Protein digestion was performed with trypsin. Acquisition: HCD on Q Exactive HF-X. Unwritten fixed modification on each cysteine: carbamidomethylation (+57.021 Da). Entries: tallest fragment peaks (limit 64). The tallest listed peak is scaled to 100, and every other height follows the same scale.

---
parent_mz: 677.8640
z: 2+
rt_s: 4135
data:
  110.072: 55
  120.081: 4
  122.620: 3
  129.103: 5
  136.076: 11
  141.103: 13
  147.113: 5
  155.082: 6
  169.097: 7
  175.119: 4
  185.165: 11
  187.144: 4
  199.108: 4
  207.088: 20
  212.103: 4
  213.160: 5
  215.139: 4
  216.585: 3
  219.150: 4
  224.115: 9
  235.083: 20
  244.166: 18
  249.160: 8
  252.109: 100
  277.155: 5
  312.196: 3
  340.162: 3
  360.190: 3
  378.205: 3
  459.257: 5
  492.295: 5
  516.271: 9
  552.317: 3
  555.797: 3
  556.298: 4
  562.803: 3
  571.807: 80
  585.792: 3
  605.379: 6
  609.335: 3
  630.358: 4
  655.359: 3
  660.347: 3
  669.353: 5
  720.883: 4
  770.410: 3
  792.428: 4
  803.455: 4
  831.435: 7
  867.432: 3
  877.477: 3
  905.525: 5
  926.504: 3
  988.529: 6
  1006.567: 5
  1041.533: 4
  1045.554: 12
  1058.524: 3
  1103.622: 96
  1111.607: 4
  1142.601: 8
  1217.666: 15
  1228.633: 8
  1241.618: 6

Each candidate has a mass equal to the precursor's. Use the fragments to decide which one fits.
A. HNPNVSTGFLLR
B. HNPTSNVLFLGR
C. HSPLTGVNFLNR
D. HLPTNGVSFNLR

HNPTSNVLFLGR, candidate B.

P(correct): 0.99
Identified fragments: 110.072 = Imm-H, 120.081 = Imm-F, 175.119 = y1, 185.165 = internal VL-CO, 199.108 = internal PT, 212.103 = internal NP, 213.160 = internal VL, 224.115 = a2, 235.083 = b2-NH3, 252.109 = b2, 492.295 = y4, 552.317 = y10 2+, 605.379 = y5, 609.335 = y11 2+, 669.353 = precursor-NH3 2+, 905.525 = y8, 1006.567 = y9, 1103.622 = y10, 1217.666 = y11